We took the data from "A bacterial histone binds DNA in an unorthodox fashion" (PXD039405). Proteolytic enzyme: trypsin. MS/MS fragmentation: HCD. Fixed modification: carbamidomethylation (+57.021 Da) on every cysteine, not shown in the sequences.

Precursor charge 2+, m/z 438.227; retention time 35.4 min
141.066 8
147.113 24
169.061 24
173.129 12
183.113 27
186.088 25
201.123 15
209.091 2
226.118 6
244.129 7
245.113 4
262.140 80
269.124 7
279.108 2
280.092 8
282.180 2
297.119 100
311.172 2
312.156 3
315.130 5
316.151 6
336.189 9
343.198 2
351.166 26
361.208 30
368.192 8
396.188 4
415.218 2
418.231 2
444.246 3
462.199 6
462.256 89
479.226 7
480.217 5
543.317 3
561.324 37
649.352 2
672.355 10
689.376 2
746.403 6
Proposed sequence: EGQVTVDK
Confidence: 99%
Mods: none
Intensity explained: 85%
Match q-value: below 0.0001
Protein: YCE I like family protein (B9G79_09095, A0A1Z3N8E5)
Taxon: Bdellovibrio bacteriovorus
Precursor neutral mass: 874.439 Da
Residues the ladder does not order: none
Identified fragments:
- 147.113: y(1)
- 169.061: b(2)-H2O
- 173.129: int VT-CO
- 183.113: int VT-H2O
- 186.088: int GQ
- 201.123: int VT
- 244.129: y(2)-H2O
- 245.113: y(2)-NH3
- 262.140: y(2)
- 297.119: b(3)-H2O
- 315.130: b(3)
- 316.151: int TVD
- 336.189: y(6)-H2O^2+
- 343.198: y(3)-H2O
- 361.208: y(3)
- 396.188: b(4)-H2O
- 415.218: int VTVD
- 444.246: y(4)-H2O
- 462.256: y(4)
- 543.317: y(5)-H2O
- 561.324: y(5)
- 672.355: y(6)-NH3
- 689.376: y(6)
- 746.403: y(7)